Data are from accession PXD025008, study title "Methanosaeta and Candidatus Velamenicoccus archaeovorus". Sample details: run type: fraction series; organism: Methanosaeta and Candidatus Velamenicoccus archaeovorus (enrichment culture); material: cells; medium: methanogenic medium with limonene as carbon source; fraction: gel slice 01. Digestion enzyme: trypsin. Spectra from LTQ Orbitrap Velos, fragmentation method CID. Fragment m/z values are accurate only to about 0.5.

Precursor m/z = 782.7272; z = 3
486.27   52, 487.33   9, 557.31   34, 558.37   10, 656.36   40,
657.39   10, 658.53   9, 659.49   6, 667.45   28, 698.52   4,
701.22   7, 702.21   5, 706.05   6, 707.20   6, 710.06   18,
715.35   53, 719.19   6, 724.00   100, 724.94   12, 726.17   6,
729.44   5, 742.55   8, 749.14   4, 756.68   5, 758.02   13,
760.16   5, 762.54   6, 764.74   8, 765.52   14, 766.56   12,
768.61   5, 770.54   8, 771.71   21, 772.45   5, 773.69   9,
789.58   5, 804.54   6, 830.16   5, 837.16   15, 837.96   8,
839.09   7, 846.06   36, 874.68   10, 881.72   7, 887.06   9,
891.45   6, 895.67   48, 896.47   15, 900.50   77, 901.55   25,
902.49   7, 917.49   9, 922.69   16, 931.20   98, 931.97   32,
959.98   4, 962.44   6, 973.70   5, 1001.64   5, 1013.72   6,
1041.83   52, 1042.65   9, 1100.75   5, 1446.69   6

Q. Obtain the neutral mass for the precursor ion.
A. (m/z − 1.00728) × 3 = 2345.160 Da.

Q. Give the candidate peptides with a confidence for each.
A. TYGYAYDKQENIIMVAPLEK
Est. probability: 99%
Could also be: none

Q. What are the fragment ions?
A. 486.27: y4, 557.31: y5, 656.36: y6, 900.50: y8, 1013.72: y9, 1041.83: y18²⁺, 719.19: b6, 962.44: b8, 667.45: b11²⁺, 1446.69: b12, 724.00: b12²⁺, 846.06: b14²⁺, 895.67: b15²⁺, 931.20: b16²⁺, 1100.75: b19²⁺, 770.54: y7-NH3, 701.22: b6-H2O, 837.16: b14-H2O²⁺, 771.71: b13-H2O²⁺ or b13-NH3²⁺, 487.33: y4 isotope, 558.37: y5 isotope, 657.39: y6 isotope, 901.55: y8 isotope